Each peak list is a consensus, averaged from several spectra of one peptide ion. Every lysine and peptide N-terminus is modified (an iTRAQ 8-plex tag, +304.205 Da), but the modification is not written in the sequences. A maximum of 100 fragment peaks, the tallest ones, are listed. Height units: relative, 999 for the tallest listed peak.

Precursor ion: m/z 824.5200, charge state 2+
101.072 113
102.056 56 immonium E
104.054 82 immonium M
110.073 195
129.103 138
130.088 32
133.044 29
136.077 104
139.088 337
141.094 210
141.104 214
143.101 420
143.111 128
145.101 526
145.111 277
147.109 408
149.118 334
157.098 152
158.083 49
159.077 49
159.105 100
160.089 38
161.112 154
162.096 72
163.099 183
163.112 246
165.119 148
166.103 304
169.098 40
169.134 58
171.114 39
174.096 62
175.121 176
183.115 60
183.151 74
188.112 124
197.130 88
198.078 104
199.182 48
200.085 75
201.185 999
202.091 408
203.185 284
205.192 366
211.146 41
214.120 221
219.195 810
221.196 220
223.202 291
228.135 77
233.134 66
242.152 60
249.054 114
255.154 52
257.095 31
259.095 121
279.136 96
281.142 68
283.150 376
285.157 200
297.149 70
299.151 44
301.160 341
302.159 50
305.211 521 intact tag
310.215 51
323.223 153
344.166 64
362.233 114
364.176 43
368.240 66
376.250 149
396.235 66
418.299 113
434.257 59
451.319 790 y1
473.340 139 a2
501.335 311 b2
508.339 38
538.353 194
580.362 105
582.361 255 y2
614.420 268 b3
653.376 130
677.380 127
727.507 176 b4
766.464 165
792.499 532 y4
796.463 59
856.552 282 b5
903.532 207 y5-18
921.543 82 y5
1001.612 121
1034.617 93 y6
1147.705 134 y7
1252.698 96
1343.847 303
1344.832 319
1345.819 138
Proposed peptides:
#1 PVLLEPIMK (confidence 0.99)
PTMs: only the fixed ones
Monoisotopic mass: 1647.0255 Da
Intensity explained: 22%
Backbone bonds with an ion: 6 of 8
Protein match: Elongation factor G (fusA, P0A6M8)
Organism: Escherichia coli
Order not fixed by the main ion series: P1-V2, P6-I7

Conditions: The sample was prepared from Escherichia coli. Fragmentation mode: HCD.